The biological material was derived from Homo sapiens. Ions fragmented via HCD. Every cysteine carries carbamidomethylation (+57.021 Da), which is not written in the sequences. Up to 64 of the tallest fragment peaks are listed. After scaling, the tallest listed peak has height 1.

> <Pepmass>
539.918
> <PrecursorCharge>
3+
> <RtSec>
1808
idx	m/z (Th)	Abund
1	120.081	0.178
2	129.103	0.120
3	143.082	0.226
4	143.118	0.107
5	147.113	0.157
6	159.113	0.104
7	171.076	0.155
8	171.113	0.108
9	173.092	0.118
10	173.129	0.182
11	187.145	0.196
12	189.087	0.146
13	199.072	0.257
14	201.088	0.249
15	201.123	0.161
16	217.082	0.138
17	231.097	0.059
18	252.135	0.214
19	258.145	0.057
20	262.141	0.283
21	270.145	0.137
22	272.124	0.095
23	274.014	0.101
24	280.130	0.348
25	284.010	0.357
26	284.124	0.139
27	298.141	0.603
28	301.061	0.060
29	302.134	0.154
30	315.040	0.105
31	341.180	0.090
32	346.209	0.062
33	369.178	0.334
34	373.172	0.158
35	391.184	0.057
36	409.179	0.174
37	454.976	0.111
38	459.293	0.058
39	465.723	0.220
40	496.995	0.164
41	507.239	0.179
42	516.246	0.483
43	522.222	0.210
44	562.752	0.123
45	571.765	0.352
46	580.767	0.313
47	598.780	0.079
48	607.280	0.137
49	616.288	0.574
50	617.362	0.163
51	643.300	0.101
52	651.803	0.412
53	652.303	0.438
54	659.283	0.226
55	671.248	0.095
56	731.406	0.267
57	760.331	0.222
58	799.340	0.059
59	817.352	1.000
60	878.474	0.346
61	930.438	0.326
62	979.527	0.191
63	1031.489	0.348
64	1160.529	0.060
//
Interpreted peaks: 129.103 is y1-H2O, 143.082 is internal AA, 143.118 is internal VA-CO, 147.113 is y1, 171.113 is internal VA, 173.092 is internal AE-CO, 189.087 is a2, 199.072 is b2-H2O, 201.088 is internal AE, 217.082 is b2, 231.097 is internal ET, 258.145 is internal SVA, 262.141 is y2, 272.124 is internal AAE, 284.124 is internal AET-H2O, 298.141 is b3-H2O, 302.134 is internal AET, 369.178 is b4-H2O, 373.172 is y3-H2O, 391.184 is y3, 409.179 is y7++, 465.723 is y8++, 507.239 is y9-H2O++, 516.246 is y9++, 522.222 is y4, 571.765 is y10-H2O++, 580.767 is y10++, 607.280 is y11-H2O++, 616.288 is y11++, 643.300 is y12-NH3++, 651.803 is y12++, 652.303 is y12++ iso1, 659.283 is y5, 760.331 is y6, 799.340 is y7-H2O, 817.352 is y7, 930.438 is y8, 1031.489 is y9, 1160.529 is y10
Best match: ESVAAETLGTHMEDK [99%]
Formula: C66H108N18O27S | Cleavages seen: 13 of 14 | Protein match: Fc receptor-like protein 1 (FCRL1, Q96LA6) | Location: 392-406 | Protein's organism: Homo sapiens | Observed mass: 1616.732 Da